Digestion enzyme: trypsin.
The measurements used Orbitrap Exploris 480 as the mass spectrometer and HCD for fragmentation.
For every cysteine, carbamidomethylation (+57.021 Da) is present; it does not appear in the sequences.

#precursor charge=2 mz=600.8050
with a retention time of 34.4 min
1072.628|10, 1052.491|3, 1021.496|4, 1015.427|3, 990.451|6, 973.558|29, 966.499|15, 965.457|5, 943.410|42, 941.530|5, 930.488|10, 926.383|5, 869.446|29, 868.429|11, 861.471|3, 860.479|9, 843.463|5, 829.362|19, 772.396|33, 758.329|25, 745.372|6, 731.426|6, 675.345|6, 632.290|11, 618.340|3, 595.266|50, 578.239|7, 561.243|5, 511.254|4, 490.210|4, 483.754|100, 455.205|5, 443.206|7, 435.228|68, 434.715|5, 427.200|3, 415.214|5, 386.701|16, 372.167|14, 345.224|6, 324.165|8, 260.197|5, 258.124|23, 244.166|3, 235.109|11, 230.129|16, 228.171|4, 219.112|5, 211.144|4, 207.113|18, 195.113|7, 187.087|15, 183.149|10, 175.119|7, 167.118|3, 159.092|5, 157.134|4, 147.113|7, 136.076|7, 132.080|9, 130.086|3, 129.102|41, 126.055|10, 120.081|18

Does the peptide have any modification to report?
No reportable modification.

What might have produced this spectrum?
1. SFPPPGSADGLR (confidence 0.99)

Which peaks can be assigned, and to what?
immonium F at 120.081, y1 at 175.119, a2 at 207.113, b2 at 235.109, y3 at 345.224, y8(2+) at 386.701, y9(2+) at 435.228, y10(2+) at 483.754, y7 at 675.345, y8 at 772.396, y9 at 869.446, y10 at 966.499
Probably co-isolated: KVLELQTELK/2 at m/z 600.86, with y1 at 147.113, b2 at 228.171, y2 at 260.197, y6 at 731.426, y7 at 860.479, b8 at 941.530, y8 at 973.558, y9 at 1072.628